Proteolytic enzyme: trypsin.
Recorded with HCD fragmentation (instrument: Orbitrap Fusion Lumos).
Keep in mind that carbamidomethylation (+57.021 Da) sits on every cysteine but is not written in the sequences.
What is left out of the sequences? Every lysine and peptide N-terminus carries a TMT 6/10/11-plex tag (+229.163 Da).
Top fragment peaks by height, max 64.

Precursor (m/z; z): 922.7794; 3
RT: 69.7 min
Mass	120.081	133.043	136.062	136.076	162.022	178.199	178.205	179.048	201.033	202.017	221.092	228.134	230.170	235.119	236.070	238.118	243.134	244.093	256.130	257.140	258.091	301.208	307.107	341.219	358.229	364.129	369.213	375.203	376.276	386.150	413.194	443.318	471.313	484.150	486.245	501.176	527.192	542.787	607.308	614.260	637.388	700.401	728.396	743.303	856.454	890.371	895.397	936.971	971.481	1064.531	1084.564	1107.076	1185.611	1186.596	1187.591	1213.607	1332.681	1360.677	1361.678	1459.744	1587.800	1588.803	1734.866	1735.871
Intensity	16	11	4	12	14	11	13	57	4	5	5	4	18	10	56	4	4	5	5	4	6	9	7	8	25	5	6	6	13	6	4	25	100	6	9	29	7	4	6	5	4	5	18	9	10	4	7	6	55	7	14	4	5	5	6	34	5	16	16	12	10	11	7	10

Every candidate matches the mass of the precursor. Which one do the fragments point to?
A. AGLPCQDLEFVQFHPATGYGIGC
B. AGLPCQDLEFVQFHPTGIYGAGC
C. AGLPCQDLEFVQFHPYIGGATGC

Answer: B

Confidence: confident, 99%
Peak annotations: immonium F (120.081), immonium C(cam) (133.043), immonium Y (136.076), y1 (179.048), int YG (221.092), int VQ (228.134), cleaved tag (230.170), int HP (235.119), y2 (236.070), int PTG-H2O (238.118), int LE (243.134), int QD (244.093), int PTG (256.130), int PC (258.091), b1 (301.208), y3 (307.107), b2 (358.229), y4 (364.129), int PTGI (369.213), int FVQ (375.203), int PCQ (386.150), int QFH (413.194), a3 (443.318), b3 (471.313), int PCQD (501.176), y5 (527.192), int PCQDL (614.260), a5 (700.401), b5 (728.396), int PCQDLE (743.303), b6 (856.454), y9 (895.397), b7 (971.481), b8 (1084.564), a9 (1185.611), b9 (1213.607), a10 (1332.681), b10 (1360.677), b10 iso1 (1361.678), b11 (1459.744), b12 (1587.800), b12 iso1 (1588.803), b13 (1734.866), b13 iso1 (1735.871)